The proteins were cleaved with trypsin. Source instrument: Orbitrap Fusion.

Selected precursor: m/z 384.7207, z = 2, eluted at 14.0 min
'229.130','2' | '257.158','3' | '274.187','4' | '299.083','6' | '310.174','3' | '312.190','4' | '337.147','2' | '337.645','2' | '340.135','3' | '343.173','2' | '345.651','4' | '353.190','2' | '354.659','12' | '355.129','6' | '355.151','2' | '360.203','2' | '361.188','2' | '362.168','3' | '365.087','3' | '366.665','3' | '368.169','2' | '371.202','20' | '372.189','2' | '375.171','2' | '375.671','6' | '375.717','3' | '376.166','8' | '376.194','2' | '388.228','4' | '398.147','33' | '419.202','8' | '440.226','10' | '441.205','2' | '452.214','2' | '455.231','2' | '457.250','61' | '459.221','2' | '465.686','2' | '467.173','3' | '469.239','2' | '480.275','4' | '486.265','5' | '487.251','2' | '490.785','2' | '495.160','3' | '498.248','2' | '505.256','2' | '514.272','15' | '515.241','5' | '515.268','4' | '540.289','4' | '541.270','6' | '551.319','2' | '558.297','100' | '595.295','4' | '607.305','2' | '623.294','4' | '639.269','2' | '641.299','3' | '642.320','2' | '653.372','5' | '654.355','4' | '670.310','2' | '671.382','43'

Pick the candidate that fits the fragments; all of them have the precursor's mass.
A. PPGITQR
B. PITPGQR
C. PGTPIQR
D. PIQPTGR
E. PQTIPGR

B
The counts of b and y ions that match are 1 for A, 5 for B, 2 for C, 2 for D and 1 for E.

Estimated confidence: 0.98
Matched peaks: y4^2+ (229.130) | b3 (312.190) | y3-17 (343.173) | precursor-18^2+ (375.717) | y4-17 (440.226) | y4 (457.250) | y5-18 (540.289) | y5-17 (541.270) | y5 (558.297) | y6-18 (653.372) | y6-17 (654.355) | y6 (671.382)